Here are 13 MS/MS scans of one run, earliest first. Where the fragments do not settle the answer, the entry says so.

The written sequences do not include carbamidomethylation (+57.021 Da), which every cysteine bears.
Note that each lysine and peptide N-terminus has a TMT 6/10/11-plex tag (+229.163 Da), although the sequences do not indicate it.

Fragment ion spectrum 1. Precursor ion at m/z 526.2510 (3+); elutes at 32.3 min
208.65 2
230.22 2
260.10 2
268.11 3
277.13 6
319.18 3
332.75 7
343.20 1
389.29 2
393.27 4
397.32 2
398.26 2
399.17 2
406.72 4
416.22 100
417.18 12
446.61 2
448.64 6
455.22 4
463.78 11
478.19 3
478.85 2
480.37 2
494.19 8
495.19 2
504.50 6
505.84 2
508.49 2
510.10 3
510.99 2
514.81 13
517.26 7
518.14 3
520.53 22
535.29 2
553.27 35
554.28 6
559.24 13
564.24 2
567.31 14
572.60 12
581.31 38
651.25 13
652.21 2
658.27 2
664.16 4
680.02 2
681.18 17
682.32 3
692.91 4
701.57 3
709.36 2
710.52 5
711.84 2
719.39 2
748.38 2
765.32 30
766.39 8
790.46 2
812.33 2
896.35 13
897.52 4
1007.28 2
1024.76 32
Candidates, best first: {"YEENMQHPGSR": 0.99}
Explained peaks: y5-H2O++ 268.11 | y5++ 277.13 | y3+ 319.18 | b1+ 393.27 | y7++ 406.72 | y4+ 416.22 | y4+ isotope 417.18 | b5++ 448.64 | y8++ 463.78 | a2+ 494.19 | precursor-H2O+++ 520.53 | y5+ 553.27 | y5+ isotope 554.28 | b7-H2O++ or b7-NH3++ 572.60 | b7++ 581.31 | b3+ 651.25 | b3+ isotope 652.21 | y6+ 681.18 | y6+ isotope 682.32 | b4+ 765.32 | b4+ isotope 766.39 | y7+ 812.33 | b5+ 896.35 | b5+ isotope 897.52

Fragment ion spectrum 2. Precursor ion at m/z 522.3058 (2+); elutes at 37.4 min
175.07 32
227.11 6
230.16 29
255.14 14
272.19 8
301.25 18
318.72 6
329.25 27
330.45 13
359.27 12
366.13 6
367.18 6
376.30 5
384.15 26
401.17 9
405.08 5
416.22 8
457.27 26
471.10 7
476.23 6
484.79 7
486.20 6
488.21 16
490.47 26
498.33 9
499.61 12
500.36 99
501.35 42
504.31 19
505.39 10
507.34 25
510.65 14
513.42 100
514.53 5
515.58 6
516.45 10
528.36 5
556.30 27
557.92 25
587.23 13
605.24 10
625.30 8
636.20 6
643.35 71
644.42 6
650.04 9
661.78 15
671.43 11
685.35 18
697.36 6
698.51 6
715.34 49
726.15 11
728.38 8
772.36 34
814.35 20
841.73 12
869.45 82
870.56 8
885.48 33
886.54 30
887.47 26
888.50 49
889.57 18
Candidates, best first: {"VQVSPER": 0.70, "anything else": 0.30}
Explained peaks: y1+ 175.07 | a1+ 301.25 | b1+ 329.25 | y3-NH3+ 384.15 | y3+ 401.17 | b2+ 457.27 | y4-NH3+ 471.10 | y4+ 488.21 | precursor-H2O++ 513.42 | a3+ 528.36 | b3+ 556.30 | y5+ 587.23 | b4-H2O+ 625.30 | b4+ 643.35 | b4+ isotope 644.42 | y6-H2O+ 697.36 | y6+ 715.34 | b6+ 869.45 | b6+ isotope 870.56

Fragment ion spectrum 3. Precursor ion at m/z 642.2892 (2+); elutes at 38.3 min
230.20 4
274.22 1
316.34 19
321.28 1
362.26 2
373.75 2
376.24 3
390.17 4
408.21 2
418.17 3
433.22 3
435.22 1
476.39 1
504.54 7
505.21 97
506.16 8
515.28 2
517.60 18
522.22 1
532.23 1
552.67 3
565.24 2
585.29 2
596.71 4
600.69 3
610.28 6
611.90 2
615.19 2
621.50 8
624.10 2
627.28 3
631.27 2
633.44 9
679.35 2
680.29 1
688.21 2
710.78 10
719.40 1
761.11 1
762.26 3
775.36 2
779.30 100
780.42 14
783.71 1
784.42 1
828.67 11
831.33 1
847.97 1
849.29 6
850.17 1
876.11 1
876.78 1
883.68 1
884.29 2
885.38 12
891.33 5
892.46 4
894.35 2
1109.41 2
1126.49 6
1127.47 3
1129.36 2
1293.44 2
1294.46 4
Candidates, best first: {"CDPCSPYR": 0.98}
Explained peaks: b1+ 390.17 | y3-NH3+ 418.17 | y3+ 435.22 | b2+ 505.21 | b2+ isotope 506.16 | precursor-H2O++ 633.44 | y6+ 779.30 | y6+ isotope 780.42 | b5+ 849.29 | b5+ isotope 850.17 | b7+ 1109.41

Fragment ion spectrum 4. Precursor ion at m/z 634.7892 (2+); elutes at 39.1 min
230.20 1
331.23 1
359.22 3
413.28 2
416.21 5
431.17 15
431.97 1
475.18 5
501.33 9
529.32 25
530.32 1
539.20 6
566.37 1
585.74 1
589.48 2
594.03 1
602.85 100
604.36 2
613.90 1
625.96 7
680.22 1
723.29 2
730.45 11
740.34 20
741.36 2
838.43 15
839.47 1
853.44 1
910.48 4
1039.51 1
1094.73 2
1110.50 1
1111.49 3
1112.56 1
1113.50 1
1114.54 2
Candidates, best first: {"AWQDCGM(+15.99)R": 0.60, "anything else": 0.40}
Explained peaks: y4+ 539.20 | precursor-H2O++ 625.96 | b4+ 730.45

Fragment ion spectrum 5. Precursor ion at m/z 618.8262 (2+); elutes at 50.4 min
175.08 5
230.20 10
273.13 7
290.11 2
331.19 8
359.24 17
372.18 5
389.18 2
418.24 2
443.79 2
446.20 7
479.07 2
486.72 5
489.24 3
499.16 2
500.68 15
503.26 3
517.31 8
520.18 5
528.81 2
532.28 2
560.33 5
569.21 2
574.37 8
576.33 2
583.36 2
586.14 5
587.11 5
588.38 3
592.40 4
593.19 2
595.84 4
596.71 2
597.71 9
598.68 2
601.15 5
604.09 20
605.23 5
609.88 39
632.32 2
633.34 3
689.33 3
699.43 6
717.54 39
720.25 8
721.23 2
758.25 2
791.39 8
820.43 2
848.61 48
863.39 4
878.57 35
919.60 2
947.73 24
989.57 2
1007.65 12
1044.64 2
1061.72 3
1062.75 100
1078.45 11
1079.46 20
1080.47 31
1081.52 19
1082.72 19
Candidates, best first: {"ESASLMVDR": 0.99}
Explained peaks: y1+ 175.08 | y2-NH3+ 273.13 | a1+ 331.19 | b1+ 359.24 | y3-NH3+ 372.18 | b2+ 446.20 | a3+ 489.24 | y4-NH3+ 503.26 | b3+ 517.31 | y4+ 520.18 | precursor-H2O++ 609.88 | y5+ 633.34 | b5-H2O+ 699.43 | b5+ 717.54 | y6+ 720.25 | y6+ isotope 721.23 | y7+ 791.39 | b6+ 848.61 | y8+ 878.57 | b7+ 947.73 | b8-H2O+ 1044.64 | b8+ 1062.75

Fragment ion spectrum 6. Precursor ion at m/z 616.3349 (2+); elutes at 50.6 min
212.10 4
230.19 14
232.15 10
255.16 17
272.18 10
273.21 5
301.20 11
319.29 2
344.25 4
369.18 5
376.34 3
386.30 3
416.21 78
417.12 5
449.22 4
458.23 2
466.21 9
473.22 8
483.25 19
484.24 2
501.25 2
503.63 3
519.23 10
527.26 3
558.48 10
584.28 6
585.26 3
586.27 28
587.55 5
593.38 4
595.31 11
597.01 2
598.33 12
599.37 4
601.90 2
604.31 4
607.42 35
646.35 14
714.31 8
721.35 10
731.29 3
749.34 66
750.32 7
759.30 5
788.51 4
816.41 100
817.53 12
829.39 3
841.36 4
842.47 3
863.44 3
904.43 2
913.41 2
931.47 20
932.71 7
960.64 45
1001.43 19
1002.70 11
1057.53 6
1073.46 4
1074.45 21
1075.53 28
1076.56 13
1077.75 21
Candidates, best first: {"ADGLYPNPR": 0.99}
Explained peaks: y2-NH3+ 255.16 | y2+ 272.18 | b1+ 301.20 | y3-NH3+ 369.18 | y3+ 386.30 | b2+ 416.21 | b2+ isotope 417.12 | y4-NH3+ or y8++ 466.21 | b3+ 473.22 | y4+ 483.25 | y4+ isotope 484.24 | b4+ 586.27 | precursor-H2O++ 607.42 | y5+ 646.35 | a5+ 721.35 | b5-H2O+ 731.29 | b5+ 749.34 | b5+ isotope 750.32 | y7+ 816.41 | y7+ isotope 817.53 | y8-H2O+ 913.41 | y8+ 931.47 | b7+ 960.64 | b8+ 1057.53

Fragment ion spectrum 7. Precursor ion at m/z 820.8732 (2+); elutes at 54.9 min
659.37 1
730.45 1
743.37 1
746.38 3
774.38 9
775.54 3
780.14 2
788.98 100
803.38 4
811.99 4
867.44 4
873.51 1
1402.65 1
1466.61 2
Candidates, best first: {"GCVLDVCM(+15.99)GGGDR": 0.90}
Explained peaks: b4+ 659.37 | a5+ 746.38 | b5+ 774.38 | b5+ isotope 775.54 | precursor-H2O++ 811.99 | y8+ 867.44 | b6+ 873.51 | b12+ 1466.61

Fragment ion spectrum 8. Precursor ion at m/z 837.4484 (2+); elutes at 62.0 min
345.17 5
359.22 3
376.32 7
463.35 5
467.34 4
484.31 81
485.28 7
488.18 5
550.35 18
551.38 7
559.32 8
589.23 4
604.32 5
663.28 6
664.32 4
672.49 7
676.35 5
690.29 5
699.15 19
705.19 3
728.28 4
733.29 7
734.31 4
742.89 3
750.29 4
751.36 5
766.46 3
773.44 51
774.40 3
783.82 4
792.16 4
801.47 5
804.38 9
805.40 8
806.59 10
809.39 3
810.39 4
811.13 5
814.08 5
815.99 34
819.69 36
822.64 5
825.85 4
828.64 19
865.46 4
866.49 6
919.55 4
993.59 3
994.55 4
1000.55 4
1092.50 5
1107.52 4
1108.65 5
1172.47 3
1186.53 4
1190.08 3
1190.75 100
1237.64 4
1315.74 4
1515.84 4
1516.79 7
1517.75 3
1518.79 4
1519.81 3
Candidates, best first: {"EEWEHAISSK": 0.90}
Explained peaks: y1+ 376.32 | y2+ 463.35 | b2+ 488.18 | y3+ 550.35 | y3+ isotope 551.38 | y4+ 663.28 | precursor-H2O++ 828.64 | b6-H2O+ 993.59 | y7+ 1000.55 | y8+ 1186.53 | y9+ 1315.74

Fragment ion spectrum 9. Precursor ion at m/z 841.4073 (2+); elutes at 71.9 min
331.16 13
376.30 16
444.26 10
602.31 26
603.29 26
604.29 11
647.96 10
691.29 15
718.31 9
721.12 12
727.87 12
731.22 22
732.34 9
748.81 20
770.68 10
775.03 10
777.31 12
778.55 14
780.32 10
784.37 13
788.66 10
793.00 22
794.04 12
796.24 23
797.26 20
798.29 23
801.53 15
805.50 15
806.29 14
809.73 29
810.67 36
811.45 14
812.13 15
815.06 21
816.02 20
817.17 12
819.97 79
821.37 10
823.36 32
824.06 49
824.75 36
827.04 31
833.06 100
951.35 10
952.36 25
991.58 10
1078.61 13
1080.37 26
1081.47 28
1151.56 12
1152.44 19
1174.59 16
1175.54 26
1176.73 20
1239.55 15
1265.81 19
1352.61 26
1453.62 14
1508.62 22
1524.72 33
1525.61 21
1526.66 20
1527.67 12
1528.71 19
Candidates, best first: {"TLCSMEEAINER": 0.99}
Explained peaks: b1+ 331.16 | b2+ 444.26 | y5+ 602.31 | b4+ 691.29 | y6+ 731.22 | y6+ isotope 732.34 | b6+ 951.35 | y8+ 991.58 | y9+ 1078.61 | b7+ 1080.37 | b8+ 1151.56

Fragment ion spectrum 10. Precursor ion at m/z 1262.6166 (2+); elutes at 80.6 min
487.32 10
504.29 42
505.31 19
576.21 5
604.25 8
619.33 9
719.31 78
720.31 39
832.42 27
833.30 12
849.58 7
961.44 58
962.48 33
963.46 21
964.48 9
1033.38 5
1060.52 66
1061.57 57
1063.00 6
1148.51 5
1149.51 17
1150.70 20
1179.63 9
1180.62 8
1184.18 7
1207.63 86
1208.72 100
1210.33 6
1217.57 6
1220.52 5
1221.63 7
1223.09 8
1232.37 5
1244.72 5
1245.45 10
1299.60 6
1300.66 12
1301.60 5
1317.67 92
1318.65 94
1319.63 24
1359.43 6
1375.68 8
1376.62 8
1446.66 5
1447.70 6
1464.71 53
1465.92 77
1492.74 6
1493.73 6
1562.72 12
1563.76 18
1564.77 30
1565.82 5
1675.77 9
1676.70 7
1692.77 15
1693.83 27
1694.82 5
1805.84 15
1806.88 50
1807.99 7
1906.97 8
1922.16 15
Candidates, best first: {"DCVDIEVFPAGENTEDQK": 0.99}
Explained peaks: y2-NH3+ or b2-H2O+ 487.32 | y2+ 504.29 | a3+ 576.21 | b3+ 604.25 | y3+ 619.33 | b4+ 719.31 | b4+ isotope 720.31 | b5+ 832.42 | b5+ isotope 833.30 | y5+ 849.58 | b6+ 961.44 | b6+ isotope 962.48 | y6+ 963.46 | y6+ isotope 964.48 | b7+ 1060.52 | y8+ 1149.51 | a8+ 1179.63 | b8+ 1207.63 | y9+ 1220.52 | y10-H2O+ 1299.60 | y10-NH3+ 1300.66 | y10-NH3+ isotope 1301.60 | y10+ 1317.67 | y10+ isotope 1318.65 | b10+ 1375.68 | y11-H2O+ 1446.66 | y11-NH3+ 1447.70 | y11+ 1464.71 | y12+ 1563.76 | b13+ 1675.77 | b13+ isotope 1676.70 | y13+ 1692.77 | y14+ 1805.84

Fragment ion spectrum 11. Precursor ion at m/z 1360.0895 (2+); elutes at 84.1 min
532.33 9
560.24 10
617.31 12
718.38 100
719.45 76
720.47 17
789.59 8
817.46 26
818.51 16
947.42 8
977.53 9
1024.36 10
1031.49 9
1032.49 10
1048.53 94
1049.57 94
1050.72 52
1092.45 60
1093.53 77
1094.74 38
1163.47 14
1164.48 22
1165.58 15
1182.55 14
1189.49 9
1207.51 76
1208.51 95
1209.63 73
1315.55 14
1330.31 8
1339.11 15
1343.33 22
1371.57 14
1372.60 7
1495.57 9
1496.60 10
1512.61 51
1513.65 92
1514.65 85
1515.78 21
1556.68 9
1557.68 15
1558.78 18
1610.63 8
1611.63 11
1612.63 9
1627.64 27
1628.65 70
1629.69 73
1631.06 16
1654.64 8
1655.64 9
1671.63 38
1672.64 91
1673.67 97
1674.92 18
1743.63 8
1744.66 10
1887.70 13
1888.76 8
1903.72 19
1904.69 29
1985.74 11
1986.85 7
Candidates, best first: {"GSWGTVCDDYWDTNDANVVCR": 0.99}
Explained peaks: a3+ 532.33 | b3+ 560.24 | b4+ 617.31 | y6+ or b5+ 718.38 | a6+ 789.59 | b6+ 817.46 | b6+ isotope 818.51 | y8+ 947.42 | b7+ 977.53 | y9-NH3+ 1031.49 | y9+ 1048.53 | b8+ 1092.45 | y10+ 1163.47 | y19-H2O++ 1164.48 | b9-H2O+ 1189.49 | b9+ 1207.51 | y12-NH3+ 1495.57 | y12+ 1512.61 | b11+ 1556.68 | y13-NH3+ 1610.63 | y13+ 1627.64 | b12-NH3+ 1654.64 | b12-NH3+ isotope 1655.64 | b12+ 1671.63

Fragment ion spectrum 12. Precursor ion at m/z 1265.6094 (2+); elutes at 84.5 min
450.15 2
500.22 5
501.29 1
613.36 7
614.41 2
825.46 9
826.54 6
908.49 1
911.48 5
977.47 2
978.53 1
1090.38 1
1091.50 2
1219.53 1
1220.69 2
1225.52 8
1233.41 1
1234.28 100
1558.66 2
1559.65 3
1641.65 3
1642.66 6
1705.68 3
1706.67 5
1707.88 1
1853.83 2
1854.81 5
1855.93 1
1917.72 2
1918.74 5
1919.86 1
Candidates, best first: {"AAQLPDM(+15.99)PLEELGQQVDCDR": 0.90}
Explained peaks: y3+ 450.15 | b3+ 500.22 | b3+ isotope 501.29 | b4+ 613.36 | b4+ isotope 614.41 | b6+ 825.46 | b6+ isotope 826.54 | y9+ 1090.38 | y10+ 1219.53 | y13+ 1558.66 | y14+ 1705.68

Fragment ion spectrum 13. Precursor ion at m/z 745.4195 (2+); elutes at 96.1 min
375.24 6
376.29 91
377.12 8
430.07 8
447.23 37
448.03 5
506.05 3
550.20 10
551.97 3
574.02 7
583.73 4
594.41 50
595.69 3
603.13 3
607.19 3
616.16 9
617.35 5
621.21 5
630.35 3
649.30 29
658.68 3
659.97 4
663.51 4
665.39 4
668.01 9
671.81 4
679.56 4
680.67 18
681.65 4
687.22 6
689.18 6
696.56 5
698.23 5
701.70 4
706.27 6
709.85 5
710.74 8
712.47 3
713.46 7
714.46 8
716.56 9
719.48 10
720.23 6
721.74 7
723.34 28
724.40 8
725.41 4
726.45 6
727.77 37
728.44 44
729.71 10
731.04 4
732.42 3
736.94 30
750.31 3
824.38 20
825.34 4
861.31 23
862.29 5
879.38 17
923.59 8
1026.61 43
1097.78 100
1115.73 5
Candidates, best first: no reliable match

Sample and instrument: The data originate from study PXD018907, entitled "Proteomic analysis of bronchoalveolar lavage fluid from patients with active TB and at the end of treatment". Source species: Homo sapiens. enzyme=trypsin. Setup: Orbitrap Fusion Lumos, CID. Fragment m/z values are accurate only to about 0.5.